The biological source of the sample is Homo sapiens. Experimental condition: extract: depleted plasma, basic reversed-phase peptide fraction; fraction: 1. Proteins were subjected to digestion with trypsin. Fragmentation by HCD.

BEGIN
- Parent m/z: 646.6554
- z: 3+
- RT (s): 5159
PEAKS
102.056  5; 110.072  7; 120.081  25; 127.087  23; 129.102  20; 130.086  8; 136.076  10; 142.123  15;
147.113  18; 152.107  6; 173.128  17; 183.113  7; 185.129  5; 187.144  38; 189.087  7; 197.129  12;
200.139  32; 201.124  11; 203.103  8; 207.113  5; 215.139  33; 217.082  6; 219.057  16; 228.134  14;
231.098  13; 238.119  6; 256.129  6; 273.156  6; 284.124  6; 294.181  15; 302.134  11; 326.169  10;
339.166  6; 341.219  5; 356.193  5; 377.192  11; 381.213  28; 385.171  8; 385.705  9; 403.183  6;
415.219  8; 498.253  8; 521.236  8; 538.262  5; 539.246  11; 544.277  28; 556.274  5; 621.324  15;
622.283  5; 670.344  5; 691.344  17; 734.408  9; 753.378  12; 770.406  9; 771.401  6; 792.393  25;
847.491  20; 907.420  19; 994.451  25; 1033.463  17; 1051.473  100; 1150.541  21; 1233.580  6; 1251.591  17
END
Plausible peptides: {"ITEATK[Carbamyl]TVGSDTFYSFK": 0.98}
Mods: carbamylation on K6
Molecular formula: C87H132N20O30
Error: +1.3 ppm
Matched intensity: 70%
Bond coverage: 13 of 16
Protein match: Kininogen-1 (KNG1, P01042)
Residues the ladder does not order: I1-T2, E3-A4, T5-K6
Fragment assignments:
102.06 → immonium E
120.08 → immonium F
129.10 → y1-H2O
130.09 → y1-NH3
136.08 → immonium Y
147.11 → y1
173.13 → int(TV-CO)
183.11 → int(TV-H2O)
187.14 → a2
189.09 → int(DT-CO)
197.13 → b2-H2O
201.12 → int(TV)
203.10 → int(TE-CO)
215.14 → b2
217.08 → int(DT)
231.10 → int(TE)
273.16 → int(TK[Carbamyl])
284.12 → int(TEA-H2O)
294.18 → y2
302.13 → int(TEA)
326.17 → b3-H2O
381.21 → y3
385.71 → b7-H2O++
403.18 → int(TEAT)
415.22 → b4
498.25 → b5-H2O
544.28 → y4
670.34 → b6-NH3
691.34 → y5
770.41 → b7-H2O
792.39 → y6
907.42 → y7
994.45 → y8
1033.46 → y9-H2O
1051.47 → y9
1150.54 → y10
1233.58 → y11-H2O
1251.59 → y11